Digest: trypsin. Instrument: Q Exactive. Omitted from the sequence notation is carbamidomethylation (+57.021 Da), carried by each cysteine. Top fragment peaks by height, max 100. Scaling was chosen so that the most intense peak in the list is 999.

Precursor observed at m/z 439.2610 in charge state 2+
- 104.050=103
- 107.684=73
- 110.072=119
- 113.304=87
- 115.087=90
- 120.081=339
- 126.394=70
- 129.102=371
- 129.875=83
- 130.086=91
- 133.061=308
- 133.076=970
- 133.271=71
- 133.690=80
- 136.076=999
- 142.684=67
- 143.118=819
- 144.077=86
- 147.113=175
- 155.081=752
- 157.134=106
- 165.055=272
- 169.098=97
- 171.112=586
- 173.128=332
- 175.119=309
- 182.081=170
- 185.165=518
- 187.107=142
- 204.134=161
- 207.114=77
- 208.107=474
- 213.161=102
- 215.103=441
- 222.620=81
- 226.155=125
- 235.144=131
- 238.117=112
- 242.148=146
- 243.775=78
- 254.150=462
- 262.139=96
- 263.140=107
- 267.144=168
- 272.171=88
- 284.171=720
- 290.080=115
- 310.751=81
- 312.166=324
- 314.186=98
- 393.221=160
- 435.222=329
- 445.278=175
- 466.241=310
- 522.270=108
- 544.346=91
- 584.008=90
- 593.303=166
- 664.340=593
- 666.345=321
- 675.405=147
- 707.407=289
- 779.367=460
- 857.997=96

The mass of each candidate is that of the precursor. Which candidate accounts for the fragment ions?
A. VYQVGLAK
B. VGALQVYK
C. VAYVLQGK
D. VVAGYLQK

Answer: C (VAYVLQGK). Matches among the b and y ions: 2 for A, 1 for B, 6 for C and 1 for D.

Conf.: firm, 98%
Assigned peaks: [(129.102, "y1-H2O+"), (130.086, "y1-NH3+"), (136.076, "imm Y"), (143.118, "a2+"), (147.113, "y1+"), (171.112, "b2+"), (187.107, "y2-NH3+"), (204.134, "y2+"), (445.278, "y4+"), (544.346, "y5+"), (707.407, "y6+")]